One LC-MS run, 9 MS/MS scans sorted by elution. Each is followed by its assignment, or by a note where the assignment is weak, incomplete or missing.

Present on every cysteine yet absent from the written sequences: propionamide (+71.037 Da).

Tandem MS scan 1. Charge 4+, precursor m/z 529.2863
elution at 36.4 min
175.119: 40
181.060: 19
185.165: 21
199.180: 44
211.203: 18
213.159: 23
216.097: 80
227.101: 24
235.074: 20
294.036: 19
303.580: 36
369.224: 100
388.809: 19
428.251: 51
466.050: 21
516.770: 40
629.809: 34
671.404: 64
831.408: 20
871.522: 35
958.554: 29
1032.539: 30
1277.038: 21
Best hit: SQVIAEKVPEPDLM(ox)SPTKK via the M+1 peak
Match confidence: uncertain
Other candidates: none
Annotation:
216.097  b_2
428.251  b_4
516.770  y_9²⁺
629.809  y_11²⁺
1032.539  y_9

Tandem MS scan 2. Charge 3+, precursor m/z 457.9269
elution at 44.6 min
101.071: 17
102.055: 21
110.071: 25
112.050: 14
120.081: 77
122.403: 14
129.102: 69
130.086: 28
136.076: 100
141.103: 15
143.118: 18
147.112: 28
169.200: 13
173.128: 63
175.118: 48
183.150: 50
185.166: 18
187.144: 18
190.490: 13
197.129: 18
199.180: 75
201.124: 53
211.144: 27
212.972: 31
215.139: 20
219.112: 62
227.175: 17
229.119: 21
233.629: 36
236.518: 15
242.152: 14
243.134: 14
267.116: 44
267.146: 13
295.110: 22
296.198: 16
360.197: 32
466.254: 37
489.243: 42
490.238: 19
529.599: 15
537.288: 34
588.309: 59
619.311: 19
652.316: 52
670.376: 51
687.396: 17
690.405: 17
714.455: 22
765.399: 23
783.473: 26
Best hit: KLEADLLVEANR via the M+1 peak
Match confidence: probable
Other candidates: none
Modifications: none; Formula: C59H103N17O20; Theoretical neutral mass: 1369.7565 Da; Matched intensity: 17%; Cleavages seen: 5 of 11; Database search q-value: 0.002; Organism: Bos taurus
Annotation:
102.055  immonium E
175.118  y_1
360.197  y_3
489.243  y_4
588.309  y_5
670.376  b_6
783.473  b_7

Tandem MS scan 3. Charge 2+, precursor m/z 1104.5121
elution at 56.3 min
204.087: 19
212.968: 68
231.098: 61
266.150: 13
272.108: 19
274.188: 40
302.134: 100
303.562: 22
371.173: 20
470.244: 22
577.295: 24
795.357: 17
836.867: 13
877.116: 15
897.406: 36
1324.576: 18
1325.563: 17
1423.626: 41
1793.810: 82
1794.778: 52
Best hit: TEAIPCVVGDEEVW(diox)TSDVR
Match confidence: uncertain
Other candidates: none
Annotation:
231.098  b_2
272.108  internal-PC
274.188  y_2
302.134  b_3
371.173  internal-PCV
470.244  internal-PCVV
577.295  y_5
795.357  y_6
897.406  y_15²⁺
1324.576  y_11
1423.626  y_12
1793.810  y_15

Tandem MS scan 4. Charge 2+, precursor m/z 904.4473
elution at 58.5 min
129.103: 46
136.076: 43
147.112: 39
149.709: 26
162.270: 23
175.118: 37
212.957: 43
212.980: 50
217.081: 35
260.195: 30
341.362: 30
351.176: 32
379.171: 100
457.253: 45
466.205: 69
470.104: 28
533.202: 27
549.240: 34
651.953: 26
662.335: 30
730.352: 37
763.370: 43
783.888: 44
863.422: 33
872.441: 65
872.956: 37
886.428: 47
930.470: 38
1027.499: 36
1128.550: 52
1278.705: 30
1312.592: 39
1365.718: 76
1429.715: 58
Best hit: (fo)-NVHSTLTFVTM(ox)SGELK
Match confidence: uncertain
Other candidates: none
Annotation:
129.103  y_1-H2O
147.112  y_1
260.195  y_2
351.176  a_3
379.171  b_3
466.205  b_4
549.240  b_5-H2O
763.370  b_7-H2O
783.888  y_14²⁺
863.422  y_8-NH3
872.441  precursor-CH4SO²⁺
1027.499  y_9
1128.550  b_10
1365.718  y_13-CH4SO
1429.715  y_13

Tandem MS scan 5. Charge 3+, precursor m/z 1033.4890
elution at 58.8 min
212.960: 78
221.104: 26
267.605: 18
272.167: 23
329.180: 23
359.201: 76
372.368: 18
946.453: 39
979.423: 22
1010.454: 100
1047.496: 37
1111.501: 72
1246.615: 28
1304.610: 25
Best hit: SSLDSVTAEGHSLSGSLTGSLTGSM(ox)SSSVSPR via the M+1 peak
Match confidence: uncertain
Other candidates: none
Annotation:
272.167  y_2
359.201  y_3
946.453  y_10-CH4SO
1010.454  y_10
1047.496  y_11-CH4SO
1111.501  y_11
1304.610  y_27²⁺

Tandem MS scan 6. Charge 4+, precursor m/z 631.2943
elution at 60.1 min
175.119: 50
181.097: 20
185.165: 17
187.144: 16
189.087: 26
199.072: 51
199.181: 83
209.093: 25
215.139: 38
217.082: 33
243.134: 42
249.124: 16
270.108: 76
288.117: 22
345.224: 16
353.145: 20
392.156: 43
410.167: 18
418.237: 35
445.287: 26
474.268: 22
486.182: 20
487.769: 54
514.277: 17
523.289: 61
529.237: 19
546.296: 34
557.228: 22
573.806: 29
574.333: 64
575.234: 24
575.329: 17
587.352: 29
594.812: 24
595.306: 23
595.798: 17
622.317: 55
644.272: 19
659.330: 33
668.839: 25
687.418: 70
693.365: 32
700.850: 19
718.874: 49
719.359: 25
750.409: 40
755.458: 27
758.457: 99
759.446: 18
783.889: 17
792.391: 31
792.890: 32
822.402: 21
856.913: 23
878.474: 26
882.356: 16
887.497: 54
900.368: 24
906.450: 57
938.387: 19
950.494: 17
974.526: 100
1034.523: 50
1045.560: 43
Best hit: EPGSGFSFEFTEQQKEFQATAR via the M+1 peak
Match confidence: probable
Other candidates: none
Modifications: none; Formula: C112H161N29O38; Theoretical neutral mass: 2520.1557 Da; Matched intensity: 23%; Cleavages seen: 8 of 21; Organism: Bos taurus
Annotation:
175.119  y_1
209.093  b_2-H2O
353.145  b_4-H2O
410.167  b_5-H2O
418.237  y_4
546.296  y_5
557.228  b_6-H2O
594.812  y_10-H2O²⁺
595.306  y_10-NH3²⁺
644.272  b_7-H2O
659.330  y_11-H2O²⁺
693.365  y_6
783.889  y_13-NH3²⁺
792.391  y_13²⁺
792.890  y_13²⁺ M+1
822.402  y_7
856.913  y_14²⁺
938.387  b_9
950.494  y_8

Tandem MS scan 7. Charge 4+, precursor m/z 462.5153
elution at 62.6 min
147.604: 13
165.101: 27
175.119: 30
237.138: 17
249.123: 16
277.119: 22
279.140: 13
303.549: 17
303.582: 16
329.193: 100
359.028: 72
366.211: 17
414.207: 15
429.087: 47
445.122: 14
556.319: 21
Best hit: EFLPIVGHVQVAQVPGR via the M+1 peak
Match confidence: uncertain
Other candidates: none
Annotation:
165.101  y_3²⁺
175.119  y_1
249.123  a_2
277.119  b_2
329.193  y_3
556.319  y_5

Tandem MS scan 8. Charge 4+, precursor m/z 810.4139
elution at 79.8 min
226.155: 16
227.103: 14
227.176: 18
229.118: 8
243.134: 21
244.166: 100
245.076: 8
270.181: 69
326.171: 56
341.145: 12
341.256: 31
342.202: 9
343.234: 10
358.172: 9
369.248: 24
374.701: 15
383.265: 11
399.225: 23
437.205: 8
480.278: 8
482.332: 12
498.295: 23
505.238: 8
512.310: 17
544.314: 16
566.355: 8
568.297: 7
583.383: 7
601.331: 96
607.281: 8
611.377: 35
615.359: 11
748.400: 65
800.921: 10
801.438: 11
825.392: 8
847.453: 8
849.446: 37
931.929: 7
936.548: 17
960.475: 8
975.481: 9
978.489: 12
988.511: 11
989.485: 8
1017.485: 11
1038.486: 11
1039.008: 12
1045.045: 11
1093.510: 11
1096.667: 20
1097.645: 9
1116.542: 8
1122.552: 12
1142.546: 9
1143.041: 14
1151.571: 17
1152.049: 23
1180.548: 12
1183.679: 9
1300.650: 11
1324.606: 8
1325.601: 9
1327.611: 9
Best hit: VIGVLEPLDPENYTKLEFSDETFGSNVPK via the M+1 peak
Match confidence: probable
Other candidates: VIGVLEPLDPEN(deam)YTKLEFSDETFGSNVPK (outside chance)
The extra dalton could be deamidation or an isotope peak.
Modifications: none; Formula: C147H225N33O49; Theoretical neutral mass: 3236.6129 Da; Matched intensity: 69%; Cleavages seen: 15 of 28; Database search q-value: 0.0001; Organism: Bos taurus
Annotation for the leading candidate:
226.155  y_2-H2O
227.103  internal-EP
229.118  internal-LD
243.134  internal-LE
244.166  y_2
245.076  internal-DE
270.181  b_3
326.171  internal-PLD
341.145  internal-PEN
341.256  a_4
342.202  internal-VLE
343.234  y_3
358.172  internal-GSNV
369.248  b_4
374.701  y_7²⁺
383.265  internal-IGVL
399.225  internal-GVLE
482.332  b_5
544.314  y_5
583.383  a_6
601.331  y_6
611.377  b_6
748.400  y_7
849.446  y_8
936.548  b_9
960.475  y_9-H2O
978.489  y_9
1093.510  y_10
1142.546  y_20-H2O²⁺
1143.041  y_20-NH3²⁺
1180.548  y_11
1327.611  y_12

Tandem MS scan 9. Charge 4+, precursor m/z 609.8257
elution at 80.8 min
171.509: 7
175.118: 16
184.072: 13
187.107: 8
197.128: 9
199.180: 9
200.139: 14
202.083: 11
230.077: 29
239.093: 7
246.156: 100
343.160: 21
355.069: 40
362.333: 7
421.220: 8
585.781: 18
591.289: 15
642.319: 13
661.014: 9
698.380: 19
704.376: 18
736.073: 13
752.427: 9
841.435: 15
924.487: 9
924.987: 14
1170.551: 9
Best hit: NDLLNRLEALIAEEHLMVDAR via the M+1 peak
Match confidence: probable
Other candidates: none
Modifications: none; Formula: C104H175N31O34S; Theoretical neutral mass: 2434.2638 Da; Matched intensity: 71%; Cleavages seen: 9 of 20; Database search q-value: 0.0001; Organism: Bos taurus
Annotation:
175.118  y_1
202.083  a_2
230.077  b_2
246.156  y_2
343.160  b_3
421.220  y_7²⁺
585.781  y_10²⁺
591.289  y_5
642.319  y_11²⁺
698.380  y_18³⁺
704.376  y_6
736.073  y_19³⁺
841.435  y_7
924.487  y_16-H2O²⁺
924.987  y_16-NH3²⁺
1170.551  y_10

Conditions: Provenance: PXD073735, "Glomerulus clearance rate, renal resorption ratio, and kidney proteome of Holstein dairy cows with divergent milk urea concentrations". Sample species: Bos taurus. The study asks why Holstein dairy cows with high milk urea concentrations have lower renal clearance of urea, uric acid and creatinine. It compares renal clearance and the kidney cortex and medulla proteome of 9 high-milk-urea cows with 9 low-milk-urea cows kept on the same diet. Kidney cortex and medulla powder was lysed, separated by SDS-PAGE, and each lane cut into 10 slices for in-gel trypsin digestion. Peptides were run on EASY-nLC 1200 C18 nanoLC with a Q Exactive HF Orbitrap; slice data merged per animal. Sample conditions: strain: German Holstein; material: kidney cortex and medulla; medium: total mixed ration, 15% crude protein. Peptides were generated by digestion with trypsin. MS/MS acquired on Q Exactive HF.